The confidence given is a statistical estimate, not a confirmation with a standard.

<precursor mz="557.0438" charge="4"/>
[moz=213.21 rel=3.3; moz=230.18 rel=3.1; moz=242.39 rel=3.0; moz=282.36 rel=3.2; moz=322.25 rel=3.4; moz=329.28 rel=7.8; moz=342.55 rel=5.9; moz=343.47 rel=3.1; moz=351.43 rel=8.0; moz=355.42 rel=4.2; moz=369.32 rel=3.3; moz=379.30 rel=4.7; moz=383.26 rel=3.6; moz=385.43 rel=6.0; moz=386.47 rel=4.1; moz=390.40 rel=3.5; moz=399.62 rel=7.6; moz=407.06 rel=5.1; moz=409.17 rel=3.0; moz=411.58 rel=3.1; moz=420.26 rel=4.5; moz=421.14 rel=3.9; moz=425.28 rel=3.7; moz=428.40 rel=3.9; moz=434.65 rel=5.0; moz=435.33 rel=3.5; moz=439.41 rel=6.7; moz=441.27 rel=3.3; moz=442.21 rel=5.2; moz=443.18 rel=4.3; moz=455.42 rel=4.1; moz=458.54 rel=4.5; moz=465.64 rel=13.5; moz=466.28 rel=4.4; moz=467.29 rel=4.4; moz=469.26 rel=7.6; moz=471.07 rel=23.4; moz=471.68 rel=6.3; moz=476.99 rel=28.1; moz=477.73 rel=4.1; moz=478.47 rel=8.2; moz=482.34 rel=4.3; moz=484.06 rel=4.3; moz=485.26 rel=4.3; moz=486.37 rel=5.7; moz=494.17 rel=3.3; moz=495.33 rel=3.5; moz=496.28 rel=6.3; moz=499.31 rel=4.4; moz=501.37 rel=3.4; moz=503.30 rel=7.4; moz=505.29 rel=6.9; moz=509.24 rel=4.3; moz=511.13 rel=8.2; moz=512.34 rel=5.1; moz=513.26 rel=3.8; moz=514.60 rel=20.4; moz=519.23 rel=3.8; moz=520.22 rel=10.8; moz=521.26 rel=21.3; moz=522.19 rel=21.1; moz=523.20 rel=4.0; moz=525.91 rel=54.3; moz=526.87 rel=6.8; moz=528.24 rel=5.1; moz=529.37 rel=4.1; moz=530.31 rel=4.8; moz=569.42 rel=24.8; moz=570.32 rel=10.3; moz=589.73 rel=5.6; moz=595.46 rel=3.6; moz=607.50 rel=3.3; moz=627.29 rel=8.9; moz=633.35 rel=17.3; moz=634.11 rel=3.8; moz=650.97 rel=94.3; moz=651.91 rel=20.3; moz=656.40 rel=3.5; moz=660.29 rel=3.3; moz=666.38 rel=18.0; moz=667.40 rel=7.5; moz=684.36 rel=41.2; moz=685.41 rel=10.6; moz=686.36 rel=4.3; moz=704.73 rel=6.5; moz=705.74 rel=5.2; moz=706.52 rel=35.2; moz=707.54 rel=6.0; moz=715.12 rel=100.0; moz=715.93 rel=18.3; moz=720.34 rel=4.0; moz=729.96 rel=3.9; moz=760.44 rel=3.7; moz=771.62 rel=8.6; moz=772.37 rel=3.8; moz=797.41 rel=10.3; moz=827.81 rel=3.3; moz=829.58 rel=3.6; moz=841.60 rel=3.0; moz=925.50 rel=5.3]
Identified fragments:
383.26 → y3 +HAR
482.34 → y4 +V
525.91 → y9++
569.42 → y10++ +S
650.97 → y11++ +Y
715.12 → y12++ +Q
771.62 → y13++ +I
633.35 → y16+++ +LEL
230.18 → b2 +ND
329.28 → b3 +V
442.21 → b4 +L
684.36 → b6 +EL
797.41 → b7 +I
925.50 → b8 +Q
666.38 → b6-H2O or y17+++
685.41 → b6 13C
First choice: NDVLELIQYSPITEQVHAR
Conf.: confident
PTMs: none; Elemental formula: C98H157N27O32; Backbone bonds with an ion: 10 of 18; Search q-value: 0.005; Observed mass: 2224.146 Da; Order not shown by the fragments: N1-D2, E5-L6, P11-Q15, H17-R19

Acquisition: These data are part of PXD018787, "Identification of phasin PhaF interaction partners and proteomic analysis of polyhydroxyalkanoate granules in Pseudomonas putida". Species of origin: Pseudomonas putida KT2440. Sample details: strain: KT2440; material: PHA granules; medium: M63 nitrogen-limited minimal medium with 15 mM sodium octanoate; time: 24 hours; extract: sucrose gradient granule isolation. Digest: trypsin. The peptide ions were fragmented by CID; the mass spectrometer was LTQ Orbitrap Velos. Fragment masses are of low resolution, good to about 0.5 m/z.